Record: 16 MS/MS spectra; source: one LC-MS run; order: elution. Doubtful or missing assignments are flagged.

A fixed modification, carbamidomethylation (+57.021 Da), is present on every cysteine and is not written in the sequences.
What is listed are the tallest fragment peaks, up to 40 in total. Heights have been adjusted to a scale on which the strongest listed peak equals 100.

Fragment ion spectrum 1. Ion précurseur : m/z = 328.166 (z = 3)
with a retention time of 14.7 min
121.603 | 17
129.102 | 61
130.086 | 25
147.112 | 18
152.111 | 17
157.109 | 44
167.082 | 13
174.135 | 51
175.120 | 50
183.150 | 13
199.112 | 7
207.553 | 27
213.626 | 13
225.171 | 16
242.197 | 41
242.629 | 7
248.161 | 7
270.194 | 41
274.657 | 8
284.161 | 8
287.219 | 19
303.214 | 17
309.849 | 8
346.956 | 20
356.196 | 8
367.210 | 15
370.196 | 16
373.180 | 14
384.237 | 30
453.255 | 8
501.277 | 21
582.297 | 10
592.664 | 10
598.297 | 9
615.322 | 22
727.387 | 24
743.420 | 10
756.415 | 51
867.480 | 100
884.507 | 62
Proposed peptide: RINS(+79.97)ERK
Chance of being right: 85%
Other candidates: other (prob. 15%)
Protein's organism: Mus musculus
Interpreted peaks: {"129.10": "y1-H2O", "130.09": "y1-NH3", "147.11": "y1", "152.11": "y2^2", "242.20": "a2", "270.19": "b2", "303.21": "y2", "367.21": "b3-NH3", "384.24": "b3", "453.26": "b4-H3PO4", "501.28": "y4-H3PO4", "582.30": "b5-H3PO4", "615.32": "y5-H3PO4"}

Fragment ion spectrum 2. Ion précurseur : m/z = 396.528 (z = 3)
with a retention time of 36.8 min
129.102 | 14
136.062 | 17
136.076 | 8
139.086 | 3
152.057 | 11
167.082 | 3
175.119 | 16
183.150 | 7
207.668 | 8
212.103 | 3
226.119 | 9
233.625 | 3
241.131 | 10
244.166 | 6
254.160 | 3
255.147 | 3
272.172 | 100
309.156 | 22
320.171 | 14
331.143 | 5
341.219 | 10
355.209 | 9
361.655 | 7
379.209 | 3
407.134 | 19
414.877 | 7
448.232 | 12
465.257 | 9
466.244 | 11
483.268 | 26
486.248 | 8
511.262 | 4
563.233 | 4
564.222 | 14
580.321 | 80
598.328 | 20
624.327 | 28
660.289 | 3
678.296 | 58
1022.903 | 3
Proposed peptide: unidentified

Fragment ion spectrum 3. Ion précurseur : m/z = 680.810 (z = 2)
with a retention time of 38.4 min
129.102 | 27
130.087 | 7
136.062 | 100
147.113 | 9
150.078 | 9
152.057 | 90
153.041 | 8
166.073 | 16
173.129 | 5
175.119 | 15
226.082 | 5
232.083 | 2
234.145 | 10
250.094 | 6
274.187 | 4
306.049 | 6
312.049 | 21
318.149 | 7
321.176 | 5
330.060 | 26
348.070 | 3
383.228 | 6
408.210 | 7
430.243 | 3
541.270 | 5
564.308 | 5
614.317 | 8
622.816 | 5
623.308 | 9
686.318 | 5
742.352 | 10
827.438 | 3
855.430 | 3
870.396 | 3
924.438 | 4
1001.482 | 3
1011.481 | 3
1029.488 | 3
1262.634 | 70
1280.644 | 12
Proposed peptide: RTVS(+79.97)DNSLSSSK
Chance of being right: 40%
Other candidates: RT(+79.97)VSDNSLSSSK (prob. 40%); RTVSDNS(+79.97)LSSSK (prob. 5%)
The doubt is over which residue is modified.
Protein's organism: Mus musculus
Interpreted peaks (first sequence): {"129.10": "y1-H2O", "130.09": "y1-NH3", "147.11": "y1", "234.15": "y2", "321.18": "y3", "408.21": "y4", "541.27": "b5-H3PO4", "742.35": "b7-H3PO4", "855.43": "b8-H3PO4", "1029.49": "b10-H3PO4"}

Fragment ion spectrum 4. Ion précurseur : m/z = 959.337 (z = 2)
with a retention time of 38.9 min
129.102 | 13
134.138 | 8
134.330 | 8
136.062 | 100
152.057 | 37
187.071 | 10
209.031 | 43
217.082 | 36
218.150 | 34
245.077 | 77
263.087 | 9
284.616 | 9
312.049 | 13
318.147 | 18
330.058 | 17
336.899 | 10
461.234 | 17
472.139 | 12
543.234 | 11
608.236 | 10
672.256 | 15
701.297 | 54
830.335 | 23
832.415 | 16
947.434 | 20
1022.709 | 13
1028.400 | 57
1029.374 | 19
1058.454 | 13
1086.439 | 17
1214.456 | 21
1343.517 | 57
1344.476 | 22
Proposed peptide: RGGGSGGGDES(+79.97)EGEEVDED
Chance of being right: 90%
Other candidates: nothing close
Protein's organism: Mus musculus
Interpreted peaks: {"245.08": "y2-H2O", "263.09": "y2", "672.26": "b15-H3PO4^2", "701.30": "b9", "830.34": "b10", "1028.40": "b12-H3PO4", "1214.46": "b14-H3PO4", "1343.52": "b15-H3PO4"}

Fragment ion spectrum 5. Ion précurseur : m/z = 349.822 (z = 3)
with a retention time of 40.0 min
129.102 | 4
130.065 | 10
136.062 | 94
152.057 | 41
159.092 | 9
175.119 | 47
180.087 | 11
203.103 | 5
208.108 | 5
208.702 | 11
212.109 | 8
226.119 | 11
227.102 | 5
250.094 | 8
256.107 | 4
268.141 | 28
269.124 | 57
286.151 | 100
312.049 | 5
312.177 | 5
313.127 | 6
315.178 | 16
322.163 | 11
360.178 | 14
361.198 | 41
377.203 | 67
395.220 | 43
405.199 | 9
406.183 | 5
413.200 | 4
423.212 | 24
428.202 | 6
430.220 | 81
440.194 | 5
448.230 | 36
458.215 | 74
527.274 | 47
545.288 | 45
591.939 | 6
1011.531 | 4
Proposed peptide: ERHPS(+79.97)WR
Chance of being right: 85%
Other candidates: other (prob. 15%)
Protein's organism: Mus musculus
Interpreted peaks: {"159.09": "immonium W", "175.12": "y1", "203.10": "b3-H2O^2", "212.11": "b3^2", "268.14": "b2-H2O", "269.12": "b2-NH3", "286.15": "b2", "313.13": "y4^2", "361.20": "y2", "395.22": "a3", "405.20": "b3-H2O", "406.18": "b3-NH3", "423.21": "b3", "430.22": "y3-H3PO4", "527.27": "y4-H3PO4"}

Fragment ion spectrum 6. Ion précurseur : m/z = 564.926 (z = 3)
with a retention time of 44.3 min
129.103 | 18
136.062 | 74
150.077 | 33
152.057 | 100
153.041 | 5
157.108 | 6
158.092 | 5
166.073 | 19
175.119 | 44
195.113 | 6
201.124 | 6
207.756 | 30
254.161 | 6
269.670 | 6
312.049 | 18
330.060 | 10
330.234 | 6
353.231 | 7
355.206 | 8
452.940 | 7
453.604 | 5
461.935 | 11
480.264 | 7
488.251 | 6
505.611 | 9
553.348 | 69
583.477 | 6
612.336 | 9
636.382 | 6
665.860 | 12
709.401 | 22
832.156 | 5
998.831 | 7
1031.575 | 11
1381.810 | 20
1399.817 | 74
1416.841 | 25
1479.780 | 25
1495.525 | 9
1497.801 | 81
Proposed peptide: not identified

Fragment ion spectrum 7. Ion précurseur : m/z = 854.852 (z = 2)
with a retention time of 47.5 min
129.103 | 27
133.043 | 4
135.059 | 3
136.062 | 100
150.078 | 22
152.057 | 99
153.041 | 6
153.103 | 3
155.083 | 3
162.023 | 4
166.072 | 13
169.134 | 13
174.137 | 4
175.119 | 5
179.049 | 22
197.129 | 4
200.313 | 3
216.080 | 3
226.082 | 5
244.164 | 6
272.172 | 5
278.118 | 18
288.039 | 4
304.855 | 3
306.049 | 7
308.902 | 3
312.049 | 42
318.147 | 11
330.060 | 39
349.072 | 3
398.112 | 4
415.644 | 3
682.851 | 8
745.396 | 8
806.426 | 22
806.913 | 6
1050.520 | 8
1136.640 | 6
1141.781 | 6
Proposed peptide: unidentified

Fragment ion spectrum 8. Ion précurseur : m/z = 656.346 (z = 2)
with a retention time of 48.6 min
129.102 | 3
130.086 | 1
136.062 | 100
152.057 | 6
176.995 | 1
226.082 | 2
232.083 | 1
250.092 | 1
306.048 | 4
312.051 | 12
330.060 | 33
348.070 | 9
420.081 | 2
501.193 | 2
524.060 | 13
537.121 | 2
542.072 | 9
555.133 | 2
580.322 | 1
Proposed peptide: unassigned

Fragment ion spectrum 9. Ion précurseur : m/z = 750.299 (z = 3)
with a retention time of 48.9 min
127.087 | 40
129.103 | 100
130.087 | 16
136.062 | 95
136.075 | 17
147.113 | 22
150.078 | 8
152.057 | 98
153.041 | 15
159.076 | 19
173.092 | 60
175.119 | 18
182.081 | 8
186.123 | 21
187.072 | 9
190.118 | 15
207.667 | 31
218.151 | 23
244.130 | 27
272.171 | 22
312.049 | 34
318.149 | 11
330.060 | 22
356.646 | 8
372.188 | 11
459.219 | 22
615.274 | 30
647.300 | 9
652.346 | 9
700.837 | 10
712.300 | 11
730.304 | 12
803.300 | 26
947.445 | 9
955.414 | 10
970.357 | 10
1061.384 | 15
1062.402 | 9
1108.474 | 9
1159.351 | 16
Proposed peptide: not identified

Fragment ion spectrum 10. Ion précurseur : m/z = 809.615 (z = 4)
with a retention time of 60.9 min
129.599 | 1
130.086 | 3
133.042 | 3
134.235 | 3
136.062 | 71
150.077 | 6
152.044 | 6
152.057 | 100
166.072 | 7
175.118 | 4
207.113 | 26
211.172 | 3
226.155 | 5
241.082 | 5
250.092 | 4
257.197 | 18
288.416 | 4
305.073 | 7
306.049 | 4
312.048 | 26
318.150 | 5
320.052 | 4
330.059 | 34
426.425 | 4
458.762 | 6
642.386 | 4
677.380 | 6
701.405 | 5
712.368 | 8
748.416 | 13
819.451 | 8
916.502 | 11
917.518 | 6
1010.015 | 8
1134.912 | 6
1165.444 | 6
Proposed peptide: LANHDEGSDDEEEETPKKNT(+79.97)PAASTTQLK
Chance of being right: 30%
Other candidates: LANHDEGSDDEEEET(+79.97)PKKNTPAASTTQLK (prob. 20%); LANHDEGS(+79.97)DDEEEETPKKNTPAASTTQLK (prob. 10%); other (prob. 40%)
The doubt is over which residue is modified.
Interpreted peaks (first sequence): {"130.09": "y1-NH3", "458.76": "y9^2", "677.38": "y6", "748.42": "y7", "819.45": "y8", "916.50": "y9", "1165.44": "b11-H2O"}

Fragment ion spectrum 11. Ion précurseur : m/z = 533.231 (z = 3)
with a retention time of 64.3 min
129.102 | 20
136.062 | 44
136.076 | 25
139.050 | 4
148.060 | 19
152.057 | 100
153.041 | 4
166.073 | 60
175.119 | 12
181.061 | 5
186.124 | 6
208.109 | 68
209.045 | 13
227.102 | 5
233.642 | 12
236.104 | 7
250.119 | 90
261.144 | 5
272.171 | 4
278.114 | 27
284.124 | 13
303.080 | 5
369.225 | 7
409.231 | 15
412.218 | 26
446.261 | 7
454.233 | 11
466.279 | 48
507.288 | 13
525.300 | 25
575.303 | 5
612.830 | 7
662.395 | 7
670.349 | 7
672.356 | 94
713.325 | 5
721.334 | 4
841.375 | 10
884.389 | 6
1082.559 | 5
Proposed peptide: unidentified

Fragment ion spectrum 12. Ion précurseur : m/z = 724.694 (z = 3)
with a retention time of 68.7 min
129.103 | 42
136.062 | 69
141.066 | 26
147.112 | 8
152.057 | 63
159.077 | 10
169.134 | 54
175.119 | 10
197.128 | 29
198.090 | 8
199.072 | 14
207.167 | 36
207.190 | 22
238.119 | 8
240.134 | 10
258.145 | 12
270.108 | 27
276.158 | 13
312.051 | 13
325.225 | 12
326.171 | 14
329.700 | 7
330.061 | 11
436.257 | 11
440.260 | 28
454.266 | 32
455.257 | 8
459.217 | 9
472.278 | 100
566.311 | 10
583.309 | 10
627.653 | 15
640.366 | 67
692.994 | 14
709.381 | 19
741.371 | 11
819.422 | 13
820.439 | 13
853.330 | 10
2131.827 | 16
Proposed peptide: ASEPVKEPVQTAQS(+79.97)PAPVEK
Chance of being right: 85%
Other candidates: other (prob. 15%)
Protein's organism: Mus musculus
Interpreted peaks: {"129.10": "y1-H2O", "141.07": "b2-H2O", "147.11": "y1", "159.08": "b2", "258.15": "y2-H2O", "270.11": "b3-H2O", "276.16": "y2", "325.23": "int. PVK", "326.17": "int. EPV", "454.27": "y4-H2O", "455.26": "y4-NH3", "459.22": "y8-H2O^2", "472.28": "y4", "640.37": "y6", "709.38": "y7-H3PO4", "741.37": "b7"}

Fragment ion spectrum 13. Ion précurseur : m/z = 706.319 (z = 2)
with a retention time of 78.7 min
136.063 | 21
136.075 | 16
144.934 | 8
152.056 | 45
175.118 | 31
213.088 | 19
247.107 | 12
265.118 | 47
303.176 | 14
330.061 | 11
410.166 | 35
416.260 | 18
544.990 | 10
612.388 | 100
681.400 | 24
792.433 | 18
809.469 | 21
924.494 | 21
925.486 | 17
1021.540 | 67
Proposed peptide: EYPDQS(+79.97)PVLQR
Chance of being right: 60%
Other candidates: other (prob. 40%)
Interpreted peaks: {"136.08": "immonium Y", "175.12": "y1", "213.09": "int. PD", "265.12": "a2", "303.18": "y2", "416.26": "y3", "612.39": "y5", "681.40": "y6-H3PO4", "809.47": "y7-H3PO4", "924.49": "y8-H3PO4", "1021.54": "y9-H3PO4"}

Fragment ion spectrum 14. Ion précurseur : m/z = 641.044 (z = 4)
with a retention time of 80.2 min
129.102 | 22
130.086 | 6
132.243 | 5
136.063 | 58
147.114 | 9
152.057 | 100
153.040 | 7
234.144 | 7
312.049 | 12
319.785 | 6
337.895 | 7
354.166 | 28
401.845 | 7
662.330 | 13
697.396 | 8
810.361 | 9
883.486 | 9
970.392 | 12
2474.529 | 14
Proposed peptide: AVGRLEAVSHTSDMHCGYGDSPSK
Chance of being right: 90%
Other candidates: nothing close
Protein's organism: Mus musculus
Interpreted peaks: {"129.10": "y1-H2O", "130.09": "y1-NH3", "147.11": "y1", "234.14": "y2", "662.33": "b13^2", "697.40": "b7", "810.36": "y8", "883.49": "b9", "970.39": "y9"}

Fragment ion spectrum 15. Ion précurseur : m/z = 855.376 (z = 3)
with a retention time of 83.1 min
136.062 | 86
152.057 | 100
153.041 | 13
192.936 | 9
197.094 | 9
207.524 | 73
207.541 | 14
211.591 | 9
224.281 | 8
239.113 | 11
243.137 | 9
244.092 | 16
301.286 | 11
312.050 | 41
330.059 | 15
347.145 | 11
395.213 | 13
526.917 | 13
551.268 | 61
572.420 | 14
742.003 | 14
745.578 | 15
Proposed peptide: unknown

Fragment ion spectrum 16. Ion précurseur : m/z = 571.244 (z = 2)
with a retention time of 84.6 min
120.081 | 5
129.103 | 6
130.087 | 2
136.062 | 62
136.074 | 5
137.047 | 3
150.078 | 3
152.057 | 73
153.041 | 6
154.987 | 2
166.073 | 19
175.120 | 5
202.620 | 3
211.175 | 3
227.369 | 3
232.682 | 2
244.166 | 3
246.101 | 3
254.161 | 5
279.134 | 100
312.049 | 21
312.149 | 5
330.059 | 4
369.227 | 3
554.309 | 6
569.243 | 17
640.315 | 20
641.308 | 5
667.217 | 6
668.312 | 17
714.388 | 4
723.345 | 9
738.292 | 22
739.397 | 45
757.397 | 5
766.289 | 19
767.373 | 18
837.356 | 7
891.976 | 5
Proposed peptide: no reliable match

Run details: The sample comes from Mus musculus. The study asks which substrates the alternative p38 kinases p38γ and p38δ phosphorylate in LPS-stimulated macrophages, using mice expressing kinase-inactive p38γ and lacking p38δ (KIKO), double knockout mice and wild type. Peritoneal macrophages, unstimulated or LPS-stimulated, were compared by phosphoproteomics in triplicate. Peritoneal macrophage lysate (0.5 mg) reduced with TCEP, alkylated with chloroacetamide, trypsin digested; TiO2 phosphopeptide enrichment, HLB desalting; nano reversed-phase LC 240-min gradient, Q Exactive, top-12 data-dependent HCD; PEAKS search. The enzyme used for digestion was trypsin. The mass spectrometer was Q Exactive HF.